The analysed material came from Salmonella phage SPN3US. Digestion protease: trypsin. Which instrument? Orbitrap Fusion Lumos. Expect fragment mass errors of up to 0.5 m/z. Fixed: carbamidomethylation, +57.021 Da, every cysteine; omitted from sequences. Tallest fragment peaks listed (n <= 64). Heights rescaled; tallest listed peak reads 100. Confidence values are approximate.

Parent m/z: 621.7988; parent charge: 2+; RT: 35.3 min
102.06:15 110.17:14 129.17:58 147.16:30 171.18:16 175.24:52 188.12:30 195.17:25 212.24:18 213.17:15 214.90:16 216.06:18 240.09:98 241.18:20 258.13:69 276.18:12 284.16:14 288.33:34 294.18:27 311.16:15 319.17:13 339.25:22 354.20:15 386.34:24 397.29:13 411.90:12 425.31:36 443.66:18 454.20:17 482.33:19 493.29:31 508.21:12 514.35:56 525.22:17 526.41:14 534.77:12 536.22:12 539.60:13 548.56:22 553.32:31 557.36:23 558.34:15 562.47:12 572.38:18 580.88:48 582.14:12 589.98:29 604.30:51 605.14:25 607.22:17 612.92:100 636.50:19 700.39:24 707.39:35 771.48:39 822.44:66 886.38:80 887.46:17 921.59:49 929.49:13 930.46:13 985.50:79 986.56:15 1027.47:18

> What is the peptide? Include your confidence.
1) EQVDAM(ox)QHLR: 0.99

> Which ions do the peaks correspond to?
* 102.06 = a1
* 110.17 = Imm-H
* 175.24 = y1
* 240.09 = b2-H2O
* 258.13 = b2
* 288.33 = y2
* 339.25 = b3-H2O
* 386.34 = y6^2
* 425.31 = y3
* 454.20 = b4-H2O
* 493.29 = y8^2
* 525.22 = b5-H2O
* 553.32 = y4
* 557.36 = y9^2
* 612.92 = precursor-H2O^2
* 700.39 = y5
* 771.48 = y6
* 886.38 = y7
* 887.46 = y7+i
* 985.50 = y8
* 986.56 = y8+i

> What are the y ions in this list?
y1, y2, y3, y4, y5, y6, y7, y8 and y9.

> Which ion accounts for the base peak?
The peak at m/z 612.92 is precursor-H2O^2: the whole peptide after loss of water.

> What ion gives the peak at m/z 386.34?
The peak at m/z 386.34 belongs to y6^2, i.e. the last 6 residues (AMQHLR), charge 2+.

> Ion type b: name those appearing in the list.
b2.